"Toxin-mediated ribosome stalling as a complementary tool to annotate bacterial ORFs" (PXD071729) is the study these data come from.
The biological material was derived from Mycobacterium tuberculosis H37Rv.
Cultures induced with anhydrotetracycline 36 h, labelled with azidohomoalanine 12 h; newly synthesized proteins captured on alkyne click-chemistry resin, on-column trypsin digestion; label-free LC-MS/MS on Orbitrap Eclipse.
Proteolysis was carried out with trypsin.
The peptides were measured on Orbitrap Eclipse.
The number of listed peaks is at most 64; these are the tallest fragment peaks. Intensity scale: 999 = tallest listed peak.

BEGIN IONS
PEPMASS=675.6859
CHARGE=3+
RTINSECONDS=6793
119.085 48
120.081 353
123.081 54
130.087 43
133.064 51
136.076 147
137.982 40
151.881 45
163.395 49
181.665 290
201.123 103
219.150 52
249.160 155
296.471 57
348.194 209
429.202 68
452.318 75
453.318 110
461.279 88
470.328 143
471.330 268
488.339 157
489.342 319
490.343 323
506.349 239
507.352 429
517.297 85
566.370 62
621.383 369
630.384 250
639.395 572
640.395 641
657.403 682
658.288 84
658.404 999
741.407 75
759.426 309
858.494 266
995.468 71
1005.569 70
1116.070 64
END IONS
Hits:
#1 IYALLDEDSFVELDALAK: 90%
Chemical formula: C93H145N19O31; Theoretical neutral mass: 2024.0354 Da; Precursor mass error: +0.2 ppm; Backbone bonds with an ion: 7 of 17; Taxon: Mycobacterium tuberculosis; Measured neutral mass: 2024.036 Da
What each peak is: 120.081 is F immonium, 130.087 is y1-NH3, 136.076 is Y immonium, 201.123 is y2-NH3, 249.160 is a2, 348.194 is b3, 429.202 is internal ELDA, 461.279 is b4, 517.297 is y5, 630.384 is y6, 741.407 is y7-H2O, 759.426 is y7, 858.494 is y8, 1005.569 is y9